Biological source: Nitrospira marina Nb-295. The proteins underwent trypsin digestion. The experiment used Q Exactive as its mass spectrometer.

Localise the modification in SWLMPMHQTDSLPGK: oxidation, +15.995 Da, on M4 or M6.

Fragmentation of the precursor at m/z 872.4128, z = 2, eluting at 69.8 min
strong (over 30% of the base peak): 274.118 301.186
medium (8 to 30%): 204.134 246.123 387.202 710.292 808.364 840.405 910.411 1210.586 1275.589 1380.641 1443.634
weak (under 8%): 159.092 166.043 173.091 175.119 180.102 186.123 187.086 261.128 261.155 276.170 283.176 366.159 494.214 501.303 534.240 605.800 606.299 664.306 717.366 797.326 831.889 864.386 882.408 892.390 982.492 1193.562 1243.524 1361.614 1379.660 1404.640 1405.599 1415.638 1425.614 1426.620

Supporting ion data: b4+ at 534.240, y11++ at 605.800 and y11+ at 1210.586. Fit: M4, not M6. M4 is the modified position, so the peptide reads SWLM(+15.99)PMHQTDSLPGK.

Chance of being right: 99%
Assignments: 159.09 [W immonium]; 186.12 [y2-H2O+]; 204.13 [y2+]; 246.12 [a2+]; 261.13 [internal LM(+15.99)]; 274.12 [b2+]; 283.18 [y3-H2O+]; 301.19 [y3+]; 366.16 [internal PMH]; 387.20 [b3+]; 494.21 [internal PMHQ]; 501.30 [y5+]; 534.24 [b4+]; 605.80 [y11++]; 606.30 [y11++ M+1]; 710.29 [internal PMHQTD]; 982.49 [y9+]; 1193.56 [y11-NH3+]; 1210.59 [y11+]; 1243.52 [b10+]; 1415.64 [a12+]; 1425.61 [b12-H2O+]; 1426.62 [b12-NH3+]; 1443.63 [b12+]